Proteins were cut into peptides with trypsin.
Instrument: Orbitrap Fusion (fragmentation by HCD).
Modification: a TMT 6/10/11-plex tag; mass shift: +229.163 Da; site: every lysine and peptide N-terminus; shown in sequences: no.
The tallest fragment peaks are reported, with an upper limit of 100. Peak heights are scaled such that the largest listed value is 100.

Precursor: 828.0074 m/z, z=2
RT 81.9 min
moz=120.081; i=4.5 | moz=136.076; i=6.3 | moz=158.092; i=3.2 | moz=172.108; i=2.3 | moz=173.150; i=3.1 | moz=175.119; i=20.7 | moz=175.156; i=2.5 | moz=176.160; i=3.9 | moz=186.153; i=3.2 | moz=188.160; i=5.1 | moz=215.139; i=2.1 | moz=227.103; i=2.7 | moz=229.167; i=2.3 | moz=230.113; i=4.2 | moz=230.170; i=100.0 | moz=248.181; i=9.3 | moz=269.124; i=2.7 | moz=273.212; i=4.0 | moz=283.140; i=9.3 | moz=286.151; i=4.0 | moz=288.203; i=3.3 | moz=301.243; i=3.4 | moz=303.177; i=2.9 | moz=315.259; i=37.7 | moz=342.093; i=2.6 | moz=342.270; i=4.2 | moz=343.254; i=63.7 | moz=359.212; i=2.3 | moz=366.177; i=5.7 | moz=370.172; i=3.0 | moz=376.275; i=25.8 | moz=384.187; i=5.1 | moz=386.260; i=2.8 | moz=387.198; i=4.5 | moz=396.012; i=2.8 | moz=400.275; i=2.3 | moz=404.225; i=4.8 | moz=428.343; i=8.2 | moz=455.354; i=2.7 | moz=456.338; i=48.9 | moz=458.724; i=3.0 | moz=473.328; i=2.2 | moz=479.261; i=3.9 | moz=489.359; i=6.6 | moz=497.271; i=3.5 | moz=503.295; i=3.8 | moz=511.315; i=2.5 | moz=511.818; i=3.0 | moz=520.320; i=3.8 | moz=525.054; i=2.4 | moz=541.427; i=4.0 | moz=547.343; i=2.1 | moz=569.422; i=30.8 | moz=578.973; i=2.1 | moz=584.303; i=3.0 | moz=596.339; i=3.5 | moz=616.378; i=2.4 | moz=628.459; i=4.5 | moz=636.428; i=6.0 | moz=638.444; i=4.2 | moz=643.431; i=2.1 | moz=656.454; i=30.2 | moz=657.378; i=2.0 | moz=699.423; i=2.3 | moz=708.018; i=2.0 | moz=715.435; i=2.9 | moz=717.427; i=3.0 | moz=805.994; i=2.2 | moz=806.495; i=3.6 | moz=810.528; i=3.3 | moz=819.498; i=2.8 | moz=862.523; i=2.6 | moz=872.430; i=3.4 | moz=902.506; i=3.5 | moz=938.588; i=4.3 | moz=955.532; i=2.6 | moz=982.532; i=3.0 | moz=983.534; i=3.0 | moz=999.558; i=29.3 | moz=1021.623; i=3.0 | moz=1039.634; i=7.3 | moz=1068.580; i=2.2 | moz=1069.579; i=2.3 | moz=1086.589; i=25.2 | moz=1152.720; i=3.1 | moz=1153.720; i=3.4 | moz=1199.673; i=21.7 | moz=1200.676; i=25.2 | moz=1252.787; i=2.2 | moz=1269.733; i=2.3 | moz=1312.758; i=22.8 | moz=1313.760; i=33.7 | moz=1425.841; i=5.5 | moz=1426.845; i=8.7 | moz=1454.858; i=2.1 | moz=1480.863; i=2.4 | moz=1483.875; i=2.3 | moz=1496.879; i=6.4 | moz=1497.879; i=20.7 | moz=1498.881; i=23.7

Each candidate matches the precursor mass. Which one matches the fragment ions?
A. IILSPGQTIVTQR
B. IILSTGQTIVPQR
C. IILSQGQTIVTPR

Best fit: A
A count of matched b and y ions gives 20 for A, 10 for B and 9 for C.

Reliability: near certain
Assigned peaks: 158.092 y1-NH3, 175.119 y1, 215.139 TI internal, 230.113 QT internal, 230.170 whole tag, 283.140 PGQ internal, 286.151 y2-NH3, 303.177 y2, 315.259 a1, 343.254 b1, 359.212 y6^2, 370.172 SPGQ internal, 384.187 PGQT internal, 387.198 y3-NH3, 404.225 y3, 428.343 a2, 456.338 b2, 497.271 PGQTI internal, 503.295 y4, 541.427 a3, 569.422 b3, 596.339 PGQTIV internal, 616.378 y5, 628.459 a4, 638.444 b4-H2O, 656.454 b4, 717.427 y6, 810.528 b6, 819.498 precursor-NH3^2, 902.506 y8, 938.588 b7, 982.532 y9-NH3, 983.534 y9-NH3+i, 999.558 y9, 1021.623 b8-H2O, 1039.634 b8, 1068.580 y10-H2O, 1069.579 y10-H2O+i, 1086.589 y10, 1152.720 b9, 1153.720 b9+i, 1199.673 y11, 1200.676 y11+i, 1312.758 y12, 1313.760 y12+i